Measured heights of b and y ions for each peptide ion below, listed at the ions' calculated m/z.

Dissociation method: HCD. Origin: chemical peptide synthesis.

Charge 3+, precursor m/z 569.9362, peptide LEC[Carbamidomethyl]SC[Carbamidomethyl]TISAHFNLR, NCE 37
(175.119, 148) y1
(243.134, 224) b2
(288.203, 58) y2
(343.690, 111) y5++
(379.209, 27) y6++
(402.246, 146) y3
(422.725, 123) y7++
(479.267, 85) y8++
(529.791, 88) y9++
(549.314, 358) y4
(609.806, 65) y10++
(653.322, 90) y11++
(686.373, 396) y5
(733.337, 40) y12++
(757.410, 295) y6
(844.442, 1000) y7
(957.526, 341) y8
(1058.574, 255) y9
(1218.605, 112) y10
(1305.637, 75) y11

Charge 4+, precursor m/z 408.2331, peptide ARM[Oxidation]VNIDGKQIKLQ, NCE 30
(147.076, 730) y1
(188.094, 552) b3++
(228.146, 635) b2
(237.628, 34) b4++
(260.160, 472) y2
(294.650, 194) b5++
(348.213, 10) y9+++
(351.192, 26) b6++
(375.181, 1000) b3
(379.250, 142) y6++
(388.255, 553) y3
(407.761, 742) y7++
(465.274, 989) y8++
(474.249, 769) b4
(501.340, 433) y4
(520.296, 21) y13+++
(521.816, 372) y9++
(578.838, 131) y10++
(588.292, 644) b5
(629.398, 421) y5
(757.493, 20) y6
(814.515, 91) y7
(929.541, 85) y8

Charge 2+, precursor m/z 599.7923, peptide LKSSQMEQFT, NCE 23
(120.066, 372) y1
(242.186, 324) b2
(267.134, 760) y2
(329.218, 34) b3
(395.193, 145) y3
(402.700, 51) b7++
(416.250, 45) b4
(466.729, 350) b8++
(524.235, 73) y4
(540.263, 329) b9++
(544.309, 175) b5
(655.276, 92) y5
(675.349, 244) b6
(783.334, 26) y6
(804.392, 289) b7
(870.366, 11) y7
(932.451, 1000) b8
(957.398, 83) y8
(1079.519, 315) b9
(1085.493, 33) y9

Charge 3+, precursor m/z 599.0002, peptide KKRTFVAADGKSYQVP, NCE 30
(116.071, 874) y1
(129.102, 78) b2++
(215.139, 151) y2
(380.745, 125) b6++
(416.264, 178) b7++
(451.782, 138) b8++
(509.296, 73) b9++
(601.854, 66) b11++
(645.370, 49) b12++
(726.902, 62) b13++
(760.483, 70) b6
(790.931, 622) b14++
(840.465, 1000) b15++
(902.557, 29) b8
(1017.584, 83) b9